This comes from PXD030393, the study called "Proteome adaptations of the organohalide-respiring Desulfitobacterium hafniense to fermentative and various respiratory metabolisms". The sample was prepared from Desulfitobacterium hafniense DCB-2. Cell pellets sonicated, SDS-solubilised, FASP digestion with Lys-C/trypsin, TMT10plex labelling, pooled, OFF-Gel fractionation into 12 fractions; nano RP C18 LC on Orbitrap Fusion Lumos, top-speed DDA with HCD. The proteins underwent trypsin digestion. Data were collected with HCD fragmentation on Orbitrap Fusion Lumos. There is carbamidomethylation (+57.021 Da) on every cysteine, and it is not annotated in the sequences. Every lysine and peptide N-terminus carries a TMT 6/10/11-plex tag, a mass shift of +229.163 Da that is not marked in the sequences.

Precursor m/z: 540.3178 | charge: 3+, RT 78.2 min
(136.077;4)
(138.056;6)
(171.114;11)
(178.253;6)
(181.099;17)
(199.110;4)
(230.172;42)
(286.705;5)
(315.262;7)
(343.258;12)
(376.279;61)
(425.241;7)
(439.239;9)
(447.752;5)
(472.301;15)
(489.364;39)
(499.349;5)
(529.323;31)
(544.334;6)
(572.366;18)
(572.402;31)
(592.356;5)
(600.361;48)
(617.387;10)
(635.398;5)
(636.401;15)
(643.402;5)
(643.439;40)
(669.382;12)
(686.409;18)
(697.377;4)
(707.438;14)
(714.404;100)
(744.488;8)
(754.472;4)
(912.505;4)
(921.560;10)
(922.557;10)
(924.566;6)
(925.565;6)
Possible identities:
  IEGANPTAM(ox)LK [0.99]
Modifications: oxidation on M9
Elemental formula: C65[13C]8H125N15[15N]2O21S
Explained intensity: 81%
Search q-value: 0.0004
Neutral mass: 1617.932 Da
Peaks accounted for: internal-PT-CO at 171.114, internal-PT-H2O at 181.099, internal-PT at 199.110, whole tag at 230.172, a1 at 315.262, b1 at 343.258, y1 at 376.279, b2 at 472.301, y2 at 489.364, b3 at 529.323, a4 at 572.366, y3-CH4SO at 572.402, b4 at 600.361, y3 at 636.401, y4-CH4SO at 643.439, a5 at 686.409, b5-NH3 at 697.377, y4 at 707.438, b5 at 714.404, y5-CH4SO at 744.488, b7 at 912.505